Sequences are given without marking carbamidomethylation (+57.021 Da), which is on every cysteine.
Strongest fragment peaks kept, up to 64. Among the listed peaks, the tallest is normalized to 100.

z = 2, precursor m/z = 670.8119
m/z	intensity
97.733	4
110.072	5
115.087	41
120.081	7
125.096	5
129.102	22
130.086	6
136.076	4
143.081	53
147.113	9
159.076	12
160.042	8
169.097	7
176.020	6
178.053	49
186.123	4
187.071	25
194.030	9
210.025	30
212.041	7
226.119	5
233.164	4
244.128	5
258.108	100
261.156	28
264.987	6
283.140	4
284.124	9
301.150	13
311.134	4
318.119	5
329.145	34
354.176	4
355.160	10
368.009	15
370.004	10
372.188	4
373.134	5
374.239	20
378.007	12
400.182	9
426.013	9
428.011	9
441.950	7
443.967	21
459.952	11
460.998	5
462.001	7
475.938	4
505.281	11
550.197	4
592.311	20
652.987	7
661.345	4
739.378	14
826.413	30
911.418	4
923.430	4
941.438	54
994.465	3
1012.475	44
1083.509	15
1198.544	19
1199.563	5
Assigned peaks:
258.108	b3
941.438	y8
143.081	b2
1012.475	y9
115.087	a2
329.145	b4
826.413	y7
261.156	y2
187.071	internal-AD
129.102	y1-H2O
374.239	y3
592.311	y5
1198.544	y11
1083.509	y10
739.378	y6
301.150	a4
159.076	internal-AD-CO
505.281	y4
400.182	b5
147.113	y1
120.081	imm(F)
130.086	y1-NH3
244.128	y2-NH3
373.134	internal-DAAD
923.430	y8-H2O
372.188	a5
311.134	b4-H2O
994.465	y9-H2O
Possible identities: {"AADAADSFSMLNK": "very high"}
Modified residues: none
Calculated mass: 1339.6078 Da
Explained intensity: 65%
Cleavages seen: 11 of 12
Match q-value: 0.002
Termini: one end was not made by the enzyme
Residues whose order the peaks leave open: none

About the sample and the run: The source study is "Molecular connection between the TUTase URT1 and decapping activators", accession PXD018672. Biological source: Arabidopsis thaliana. Proteins were digested with trypsin.